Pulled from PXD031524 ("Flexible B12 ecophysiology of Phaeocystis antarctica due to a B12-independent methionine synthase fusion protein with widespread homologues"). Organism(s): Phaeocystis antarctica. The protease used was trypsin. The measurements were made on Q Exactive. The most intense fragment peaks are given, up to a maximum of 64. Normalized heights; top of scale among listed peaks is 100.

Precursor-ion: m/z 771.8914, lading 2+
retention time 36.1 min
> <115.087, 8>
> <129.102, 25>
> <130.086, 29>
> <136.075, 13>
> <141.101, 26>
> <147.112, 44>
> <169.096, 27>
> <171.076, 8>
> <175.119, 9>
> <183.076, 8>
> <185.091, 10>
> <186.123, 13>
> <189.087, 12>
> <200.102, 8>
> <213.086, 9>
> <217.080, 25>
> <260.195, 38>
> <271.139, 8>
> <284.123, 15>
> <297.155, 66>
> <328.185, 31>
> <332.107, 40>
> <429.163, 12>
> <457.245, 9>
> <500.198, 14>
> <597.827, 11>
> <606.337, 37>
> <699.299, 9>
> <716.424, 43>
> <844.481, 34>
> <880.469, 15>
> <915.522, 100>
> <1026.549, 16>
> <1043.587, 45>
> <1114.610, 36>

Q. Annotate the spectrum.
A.
147.11 y1+
260.20 y2+
716.42 y6+
844.48 y7+
915.52 y8+
1043.59 y9+
1114.61 y10+
606.34 y11++
217.08 b2+
332.11 b3+
429.16 b4+
500.20 b5+
699.30 b7+
129.10 y1-H2O+
130.09 y1-NH3+
1026.55 y9-NH3+
597.83 y11-NH3++
189.09 a2+
141.10 int PA-CO
169.10 int PA
185.09 int DP-CO
200.10 int AQ
213.09 int DP
271.14 int AQA
284.12 int DPA
297.16 int PAQ

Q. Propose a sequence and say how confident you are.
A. TDDPAQAQSQQILK
Certainty: firm

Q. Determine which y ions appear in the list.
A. y1, y2, y6, y7, y8, y9, y10 and y11.

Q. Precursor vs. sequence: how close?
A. The expected m/z is 771.8916, making the error -0.2 ppm.